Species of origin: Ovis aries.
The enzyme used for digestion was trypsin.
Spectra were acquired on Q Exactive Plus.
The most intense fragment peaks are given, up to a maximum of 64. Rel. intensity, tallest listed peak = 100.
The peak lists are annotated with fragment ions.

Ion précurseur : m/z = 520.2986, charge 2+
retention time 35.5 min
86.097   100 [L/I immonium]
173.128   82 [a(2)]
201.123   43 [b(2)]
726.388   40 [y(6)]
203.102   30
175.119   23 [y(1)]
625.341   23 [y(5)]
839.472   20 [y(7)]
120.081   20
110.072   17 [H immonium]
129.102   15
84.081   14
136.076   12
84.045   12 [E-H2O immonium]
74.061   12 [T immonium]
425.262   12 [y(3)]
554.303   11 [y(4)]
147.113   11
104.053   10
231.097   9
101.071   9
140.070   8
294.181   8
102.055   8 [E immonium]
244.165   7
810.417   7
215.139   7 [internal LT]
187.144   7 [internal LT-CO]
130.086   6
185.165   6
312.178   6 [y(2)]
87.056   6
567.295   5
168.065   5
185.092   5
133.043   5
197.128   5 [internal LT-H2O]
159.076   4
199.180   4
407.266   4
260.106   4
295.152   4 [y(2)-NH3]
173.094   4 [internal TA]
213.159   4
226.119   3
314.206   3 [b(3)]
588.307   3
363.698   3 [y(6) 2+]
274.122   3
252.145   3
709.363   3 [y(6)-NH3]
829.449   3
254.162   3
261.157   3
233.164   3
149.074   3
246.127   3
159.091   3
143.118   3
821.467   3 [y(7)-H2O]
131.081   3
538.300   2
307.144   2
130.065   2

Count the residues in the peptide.
9 residues long.

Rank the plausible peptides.
SLLTAELHR
How sure: firm

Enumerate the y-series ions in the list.
y1, y2, y3, y4, y5, y6 and y7.

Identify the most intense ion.
m/z 86.097 corresponds to L/I immonium, i.e. the immonium ion of leucine or isoleucine.

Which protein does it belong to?
Golgi associated RAB2 interactor family member 3 (GARIN3, A0AC11CAZ1), residues 201 to 209.